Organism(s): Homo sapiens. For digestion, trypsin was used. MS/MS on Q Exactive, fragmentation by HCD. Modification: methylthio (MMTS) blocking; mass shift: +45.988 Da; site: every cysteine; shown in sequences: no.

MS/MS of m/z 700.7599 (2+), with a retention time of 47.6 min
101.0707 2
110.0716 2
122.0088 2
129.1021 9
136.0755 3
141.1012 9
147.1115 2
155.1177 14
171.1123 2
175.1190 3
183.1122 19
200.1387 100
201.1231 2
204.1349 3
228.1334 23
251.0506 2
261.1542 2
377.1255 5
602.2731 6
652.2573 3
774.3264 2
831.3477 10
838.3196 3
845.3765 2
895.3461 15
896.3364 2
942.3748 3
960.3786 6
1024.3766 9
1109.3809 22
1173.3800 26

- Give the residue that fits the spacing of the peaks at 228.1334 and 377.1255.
  For a gap of 148.9921, the match is cysteine (C) with methylthio (MMTS) blocking, with residue mass 148.9969.

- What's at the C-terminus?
  Lysine, symbol K.

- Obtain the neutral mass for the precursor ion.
  Subtract 1.00728 from the m/z and multiply the result by 2: 1399.505 Da.

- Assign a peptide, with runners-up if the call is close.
  #1 NICEGGEEM(+15.99)DNK | 0.99

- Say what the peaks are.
  147.1115 [y1], 261.1542 [y2], 652.2573 [y5], 838.3196 [y7], 895.3461 [y8], 1024.3766 [y9], 1173.3800 [y10], 228.1334 [b2], 377.1255 [b3], 129.1021 [y1-H2O], 774.3264 [y7-CH4SO], 831.3477 [y8-CH4SO], 960.3786 [y9-CH4SO], 1109.3809 [y10-CH4SO], 200.1387 [a2]

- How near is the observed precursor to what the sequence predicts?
  The expected m/z is 700.7600, making the error -0.1 ppm.

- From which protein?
  DNA-directed RNA polymerase II subunit RPB1 (POLR2A, P24928), residues 152 to 163.

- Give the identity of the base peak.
  What appears at m/z 200.1387 is a2, namely the first 2 residues (NI), charge 1+, minus CO.